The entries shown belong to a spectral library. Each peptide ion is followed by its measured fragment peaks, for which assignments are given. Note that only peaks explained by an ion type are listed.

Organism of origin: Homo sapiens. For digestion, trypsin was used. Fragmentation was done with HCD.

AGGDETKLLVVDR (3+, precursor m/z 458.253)
101.071 23 a2
102.055 41 E immonium
129.066 34 b2
158.092 16 a3
175.119 100 y1
186.087 7 b3
230.078 19 int. GGD
273.119 14 y2-NH3
290.146 16 y2
302.098 11 int. GDE
314.170 17 int. VVD
346.125 7 int. DET
389.214 49 y3
488.283 52 y4
601.367 73 y5
651.360 22 y12^2
714.451 74 y6
772.385 9 b8
842.546 30 y7
943.590 18 y8
Confidence in the match: 99%

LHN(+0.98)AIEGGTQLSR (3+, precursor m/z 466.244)
101.071 16 Q immonium
102.055 44 E immonium
110.071 44 H immonium
115.050 5 int. GG
126.079 39 b2^2
131.081 11 int. GT-CO
141.066 11 int. GT-H2O
158.092 10 y1-NH3
159.077 17 int. GT
175.119 47 y1
187.071 10 int. N(+0.98)A
201.122 5 int. LS
212.102 5 int. TQ-H2O
215.138 4 int. IE-CO
223.155 22 a2
230.113 12 int. TQ
243.135 5 int. IE
245.124 10 y2-NH3
251.150 100 b2
253.092 9 int. HN(+0.98)
262.151 68 y2
293.669 5 y5-H2O^2
300.156 5 int. N(+0.98)AI
302.672 3 y5^2
322.179 16 y6-H2O^2
324.129 16 int. HN(+0.98)A
350.690 20 y7-H2O^2
358.205 4 y3-NH3
366.175 9 b3
375.234 99 y3
419.203 5 b4-H2O
437.215 46 b4
485.285 10 y4-H2O
486.267 29 y4-NH3
503.294 79 y4
522.302 9 a5
550.298 53 b5
604.343 16 y5
643.347 3 y6-H2O
661.357 16 y6
679.341 19 b6
700.372 54 y7-H2O
718.381 54 y7
775.367 4 b8-H2O
793.384 16 b8
829.414 34 y8-H2O
847.428 5 y8
Confidence in the match: 99%